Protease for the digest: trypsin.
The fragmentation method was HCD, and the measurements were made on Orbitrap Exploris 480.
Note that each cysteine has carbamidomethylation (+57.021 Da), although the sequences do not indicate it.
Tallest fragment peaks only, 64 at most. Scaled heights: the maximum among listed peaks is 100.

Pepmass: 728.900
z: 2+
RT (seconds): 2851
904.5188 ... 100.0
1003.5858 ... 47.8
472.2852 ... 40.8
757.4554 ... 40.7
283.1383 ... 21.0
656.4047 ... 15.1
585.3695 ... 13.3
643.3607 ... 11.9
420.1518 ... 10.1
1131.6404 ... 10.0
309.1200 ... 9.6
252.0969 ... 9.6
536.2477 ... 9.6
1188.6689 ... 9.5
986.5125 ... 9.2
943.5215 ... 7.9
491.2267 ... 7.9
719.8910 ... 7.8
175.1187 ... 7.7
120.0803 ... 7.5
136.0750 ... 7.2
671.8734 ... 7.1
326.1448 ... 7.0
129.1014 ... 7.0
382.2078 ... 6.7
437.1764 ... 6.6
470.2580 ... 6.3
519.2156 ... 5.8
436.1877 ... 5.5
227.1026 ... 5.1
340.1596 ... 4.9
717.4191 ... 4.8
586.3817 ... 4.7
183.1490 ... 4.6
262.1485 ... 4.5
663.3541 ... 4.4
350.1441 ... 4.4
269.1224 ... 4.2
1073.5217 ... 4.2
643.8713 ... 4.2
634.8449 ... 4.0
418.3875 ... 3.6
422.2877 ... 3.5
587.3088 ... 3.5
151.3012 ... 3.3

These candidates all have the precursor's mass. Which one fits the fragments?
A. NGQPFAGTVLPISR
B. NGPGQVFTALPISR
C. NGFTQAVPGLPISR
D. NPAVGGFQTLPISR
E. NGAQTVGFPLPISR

NGPGQVFTALPISR, labeled B. Ion matches (b and y): 6 for A, 14 for B, 6 for C, 7 for D and 6 for E.

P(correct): 99%
Assignments:
m/z 120.08: immonium F
m/z 175.12: y1
m/z 252.10: b3-NH3
m/z 262.15: y2
m/z 269.12: b3
m/z 283.14: internal PGQ
m/z 309.12: b4-NH3
m/z 326.14: b4
m/z 340.16: internal GPGQ
m/z 382.21: internal PGQV
m/z 436.19: b5-H2O
m/z 437.18: b5-NH3
m/z 472.29: y4
m/z 536.25: b6-NH3
m/z 585.37: y5
m/z 634.84: y12-NH3 2+
m/z 643.36: y12 2+
m/z 656.40: y6
m/z 663.35: y13-NH3 2+
m/z 671.87: y13 2+
m/z 719.89: parent-H2O 2+
m/z 757.46: y7
m/z 904.52: y8
m/z 1003.59: y9
m/z 1131.64: y10
m/z 1188.67: y11